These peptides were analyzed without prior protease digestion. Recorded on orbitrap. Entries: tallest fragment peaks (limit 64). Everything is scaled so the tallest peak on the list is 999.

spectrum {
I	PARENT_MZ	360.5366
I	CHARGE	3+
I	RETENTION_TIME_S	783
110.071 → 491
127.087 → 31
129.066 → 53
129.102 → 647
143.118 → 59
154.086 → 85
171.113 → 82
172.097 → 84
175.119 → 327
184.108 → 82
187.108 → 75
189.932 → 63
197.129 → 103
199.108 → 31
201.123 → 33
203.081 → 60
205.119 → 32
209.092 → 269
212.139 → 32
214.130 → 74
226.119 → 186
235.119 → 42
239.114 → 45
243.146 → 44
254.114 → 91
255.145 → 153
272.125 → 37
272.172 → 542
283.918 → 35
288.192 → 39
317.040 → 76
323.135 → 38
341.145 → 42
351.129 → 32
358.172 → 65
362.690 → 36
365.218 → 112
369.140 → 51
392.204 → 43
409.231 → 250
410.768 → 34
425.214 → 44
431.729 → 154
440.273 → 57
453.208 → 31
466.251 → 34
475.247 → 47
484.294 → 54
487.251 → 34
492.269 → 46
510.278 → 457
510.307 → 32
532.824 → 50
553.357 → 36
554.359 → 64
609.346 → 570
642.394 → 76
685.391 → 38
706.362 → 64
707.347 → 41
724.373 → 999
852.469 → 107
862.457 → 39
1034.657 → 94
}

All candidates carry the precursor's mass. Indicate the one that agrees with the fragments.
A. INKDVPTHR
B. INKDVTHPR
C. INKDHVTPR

Answer: B, INKDVTHPR. b and y ions matched to peaks: 6 for A, 9 for B and 6 for C.

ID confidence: 99%
Peak annotations: 724.373 is y6; 609.346 is y5; 272.172 is y2; 110.071 is imm H; 510.278 is y4; 175.119 is y1; 409.231 is y3; 255.145 is y2-17; 852.469 is y7; 358.172 is int. NKD; 706.362 is y6-18; 475.247 is y8-17^2; 492.269 is y4-18; 239.114 is int. TH; 243.146 is int. NK; 392.204 is y3-17; 235.119 is int. HP; 707.347 is y6-17; 362.690 is y6^2; 201.123 is int. VT; 205.119 is y3^2; 453.208 is int. DVTH